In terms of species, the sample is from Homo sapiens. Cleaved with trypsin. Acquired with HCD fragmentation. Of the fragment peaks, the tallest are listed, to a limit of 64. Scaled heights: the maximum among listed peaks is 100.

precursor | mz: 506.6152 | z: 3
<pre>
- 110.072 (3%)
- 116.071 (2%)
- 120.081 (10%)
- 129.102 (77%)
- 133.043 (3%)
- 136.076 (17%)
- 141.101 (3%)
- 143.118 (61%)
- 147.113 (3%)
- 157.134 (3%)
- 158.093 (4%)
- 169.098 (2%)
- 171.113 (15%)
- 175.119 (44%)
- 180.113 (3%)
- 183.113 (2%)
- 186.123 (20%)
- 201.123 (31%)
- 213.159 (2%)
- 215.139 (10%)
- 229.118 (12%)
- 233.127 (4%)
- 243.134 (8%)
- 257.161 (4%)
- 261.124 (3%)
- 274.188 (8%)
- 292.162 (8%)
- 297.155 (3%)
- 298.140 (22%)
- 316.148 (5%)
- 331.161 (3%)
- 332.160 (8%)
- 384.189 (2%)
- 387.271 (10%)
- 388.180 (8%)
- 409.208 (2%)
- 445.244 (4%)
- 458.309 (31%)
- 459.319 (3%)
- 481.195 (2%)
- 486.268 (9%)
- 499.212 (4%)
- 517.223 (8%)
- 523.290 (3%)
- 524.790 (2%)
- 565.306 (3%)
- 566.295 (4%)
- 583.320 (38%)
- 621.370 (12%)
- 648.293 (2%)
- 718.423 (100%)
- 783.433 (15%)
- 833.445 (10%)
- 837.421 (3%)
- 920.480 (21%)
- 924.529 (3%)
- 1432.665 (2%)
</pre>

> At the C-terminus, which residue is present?
R, arginine.

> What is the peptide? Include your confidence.
GLIEGKSDPYALVR
How sure: 99%

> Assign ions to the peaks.
136.076 (immonium Y) | 143.118 (a2) | 158.093 (y1-17) | 171.113 (b2) | 175.119 (y1) | 186.123 (internal-GK) | 213.159 (internal-LV) | 215.139 (internal-IE-28) | 233.127 (internal-PY-28) | 243.134 (internal-IE) | 257.161 (y2-17) | 261.124 (internal-PY) | 274.188 (y2) | 331.161 (internal-KSD) | 332.160 (internal-PYA) | 387.271 (y3) | 388.180 (internal-GKSD) | 445.244 (internal-PYAL) | 458.309 (y4) | 524.790 (y9^2) | 566.295 (b11^2) | 621.370 (y5) | 718.423 (y6) | 833.445 (y7) | 920.480 (y8)

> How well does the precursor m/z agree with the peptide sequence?
The calculated m/z comes out at 506.6156, for an error of -0.8 ppm.

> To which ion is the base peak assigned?
m/z 718.423 is assigned as y6, that is, the last 6 residues (PYALVR), charge 1+.